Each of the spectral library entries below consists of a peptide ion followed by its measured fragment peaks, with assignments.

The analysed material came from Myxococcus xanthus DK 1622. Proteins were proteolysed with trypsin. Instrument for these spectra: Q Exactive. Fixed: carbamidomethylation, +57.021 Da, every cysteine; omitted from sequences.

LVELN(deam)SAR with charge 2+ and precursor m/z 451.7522
	66.514  9
	70.066  50
	72.082  49 = Imm-V
	84.082  7
	86.097  100 = Imm-L/I
	87.056  7
	110.072  32
	120.081  10
	129.102  7
	131.082  43 = internal SA-CO
	136.076  14
	144.066  6
	155.082  9
	158.092  7 = y1-NH3
	159.076  24 = internal SA
	173.128  14
	175.119  31 = y1
	185.165  64 = a2
	189.087  12
	201.123  14 = internal VE-CO
	213.160  24 = b2
	223.107  9
	229.117  6 = internal VE
	257.140  6
	263.139  12
	333.188  18 = y3
	343.203  18
	418.240  8
	446.271  8
	448.215  18 = y4
	490.276  7
	517.310  18
	561.300  17 = y5
	588.346  11
	619.319  5
	685.398  8
	687.415  6
	690.342  29 = y6
	744.436  24
	766.388  8
Reliability: 0.99

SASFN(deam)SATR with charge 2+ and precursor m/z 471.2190
	66.913  6
	70.066  11
	72.082  9
	84.045  7
	84.081  4
	86.097  5
	87.056  10
	101.071  10
	102.055  4
	110.072  8
	120.081  33 = Imm-F
	129.102  4
	131.082  100 = a2
	159.076  71 = b2
	173.128  6
	175.119  16 = y1
	189.103  5
	201.087  5
	207.113  51 = internal SF-CO
	228.098  15 = b3-H2O
	235.107  10 = internal SF
	246.109  16 = b3
	246.155  5
	259.140  3 = y2-NH3
	276.167  4 = y2
	347.166  5
	347.208  6 = y3
	348.670  4 = y6++
	434.236  40 = y4
	512.256  3
	531.253  5 = y5-H2O
	532.240  4 = y5-NH3
	548.278  17
	549.263  58 = y5
	612.331  5
	695.348  7
	696.332  19 = y6
	765.355  3 = y7-H2O
	782.379  12
	783.366  31 = y7
Reliability: 0.99

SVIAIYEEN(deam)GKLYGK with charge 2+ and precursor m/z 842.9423
	120.081  10
	129.102  55 = y1-H2O
	130.087  10 = y1-NH3
	136.076  21 = Imm-Y
	147.114  22 = y1
	157.134  9 = internal IA-CO
	159.113  52 = a2
	175.119  63
	185.129  24 = internal IA
	187.108  87 = b2
	204.135  33 = y2
	213.088  31
	255.171  9
	298.177  9
	300.192  94 = b3
	326.173  28
	353.220  26 = b4-H2O
	367.197  10 = y3
	371.229  100 = b4
	455.216  25
	480.287  10 = y4
	484.316  10 = b5
	643.419  22
	665.405  30 = y6
	722.307  9
	765.412  55
	780.423  10 = y7
	813.456  34
	814.424  21
	833.933  41 = parent-H2O++
	835.389  28
	909.478  20 = y8
	988.541  11
	1038.504  35 = y9
	1102.579  52
	1201.575  96 = y10
	1230.678  12
	1314.668  33 = y11
	1385.676  36 = y12
	1386.714  9
Reliability: 0.99